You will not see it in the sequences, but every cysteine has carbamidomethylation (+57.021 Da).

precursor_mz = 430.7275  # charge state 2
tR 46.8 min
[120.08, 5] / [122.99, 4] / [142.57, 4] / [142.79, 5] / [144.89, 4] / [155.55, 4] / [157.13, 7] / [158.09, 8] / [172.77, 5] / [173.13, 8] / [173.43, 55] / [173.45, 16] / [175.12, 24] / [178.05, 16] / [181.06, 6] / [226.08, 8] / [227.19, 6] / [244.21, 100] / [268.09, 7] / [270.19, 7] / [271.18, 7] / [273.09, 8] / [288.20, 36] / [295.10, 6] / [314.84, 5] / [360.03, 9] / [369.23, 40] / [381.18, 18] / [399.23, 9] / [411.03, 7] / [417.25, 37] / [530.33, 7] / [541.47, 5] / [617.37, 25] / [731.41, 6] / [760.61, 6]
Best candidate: ENSIELR, 0.50 or ENSLELR, 0.50
I/L variants: identical fragment masses.
Measured neutral mass: 859.440 Da
Annotation (first sequence): 158.09 [y1-NH3], 175.12 [y1], 226.08 [b2-H2O], 270.19 [y2-H2O], 271.18 [y2-NH3], 288.20 [y2], 399.23 [y3-H2O], 417.25 [y3], 530.33 [y4], 617.37 [y5], 731.41 [y6]

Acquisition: The sample analysed here came from Mus musculus. Immunoprecipitation of SLX/SLXL1 from mouse testis lysate followed by mass spectrometry. Testes from wild type, Slx knockout, Slxl1 knockout and double knockout males were compared to identify interacting proteins. The digest was prepared with trypsin. MS2 fragmentation method: HCD.